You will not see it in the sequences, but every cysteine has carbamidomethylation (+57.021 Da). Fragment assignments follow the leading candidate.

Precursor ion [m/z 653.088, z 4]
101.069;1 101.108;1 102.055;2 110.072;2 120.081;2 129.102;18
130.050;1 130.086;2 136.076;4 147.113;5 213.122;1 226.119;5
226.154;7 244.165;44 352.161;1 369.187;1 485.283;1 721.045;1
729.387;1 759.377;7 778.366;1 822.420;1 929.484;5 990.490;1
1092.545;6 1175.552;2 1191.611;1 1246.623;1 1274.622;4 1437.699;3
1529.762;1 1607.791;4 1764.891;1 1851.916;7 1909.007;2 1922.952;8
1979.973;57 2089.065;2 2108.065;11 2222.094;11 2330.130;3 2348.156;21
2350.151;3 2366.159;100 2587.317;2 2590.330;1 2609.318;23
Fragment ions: immonium K (101.108), y1-H2O (129.102), y1-NH3 (130.086), immonium Y (136.076), y1 (147.113), y2-H2O (226.154), y2 (244.165), b4-H2O (369.187), internal-PRQVYD (759.377), y22(3+) (822.420), b12 (1175.552), a13 (1246.623), b13 (1274.622), b14 (1437.699), b16 (1607.791), b22-H2O (2348.156), b22 (2366.159), p (2609.318)
Peptide: GSNKGASQRGMTVYGLPRQVYDPK
Match confidence: high
Other contenders: n/a
PTMs: none | Molecular formula: C112H181N35O35S | Explained intensity: 64% | Measured neutral mass: 2608.323 Da

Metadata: The sample is from Mus musculus. FACS-sorted cells or tissue homogenised in 6 M guanidine HCl, 80% acetonitrile precipitation, HLB µElution SPE, reduction and alkylation; nano-flow LC-MS/MS on Q Exactive Plus, data-dependent acquisition, PEAKS identification. Peptides analyzed as is, no protease digest.